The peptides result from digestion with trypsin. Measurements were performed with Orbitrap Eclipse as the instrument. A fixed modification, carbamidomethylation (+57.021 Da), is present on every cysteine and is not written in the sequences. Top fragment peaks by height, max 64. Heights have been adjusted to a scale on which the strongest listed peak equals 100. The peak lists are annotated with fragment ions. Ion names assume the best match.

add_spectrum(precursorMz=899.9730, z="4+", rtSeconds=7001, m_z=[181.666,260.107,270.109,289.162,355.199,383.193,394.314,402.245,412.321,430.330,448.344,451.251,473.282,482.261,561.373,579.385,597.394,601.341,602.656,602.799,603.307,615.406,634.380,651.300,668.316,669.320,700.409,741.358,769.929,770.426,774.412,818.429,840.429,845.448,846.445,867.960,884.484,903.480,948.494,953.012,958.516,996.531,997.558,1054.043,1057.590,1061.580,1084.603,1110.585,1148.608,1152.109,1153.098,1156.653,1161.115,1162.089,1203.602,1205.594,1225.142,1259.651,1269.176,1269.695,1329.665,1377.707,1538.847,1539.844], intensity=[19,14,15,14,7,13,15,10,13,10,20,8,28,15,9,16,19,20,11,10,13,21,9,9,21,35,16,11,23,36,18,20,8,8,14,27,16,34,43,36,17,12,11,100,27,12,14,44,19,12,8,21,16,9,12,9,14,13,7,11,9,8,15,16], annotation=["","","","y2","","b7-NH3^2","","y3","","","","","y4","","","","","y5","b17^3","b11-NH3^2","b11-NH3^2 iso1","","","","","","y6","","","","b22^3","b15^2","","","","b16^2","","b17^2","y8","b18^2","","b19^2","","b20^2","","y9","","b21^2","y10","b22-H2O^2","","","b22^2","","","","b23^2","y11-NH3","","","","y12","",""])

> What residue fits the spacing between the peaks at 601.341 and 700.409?
The gap amounts to 99.068; the matching residue is valine (V) at residue mass 99.068.

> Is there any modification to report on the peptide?
Yes, report oxidation on M27.

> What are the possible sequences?
TQIADRPARPDETLAVAVSDITQSLTM(ox)VQAINR, probability 0.99
Looks chimeric with: VCPGDIVVLDVLDLDR, charge 2, m/z 899.48; its peaks: b2 = 260.107 | b7 = 741.358 | b8 = 840.429 | y8 = 958.516 | y9 = 1057.590 | y10 = 1156.653 | y14 = 1538.847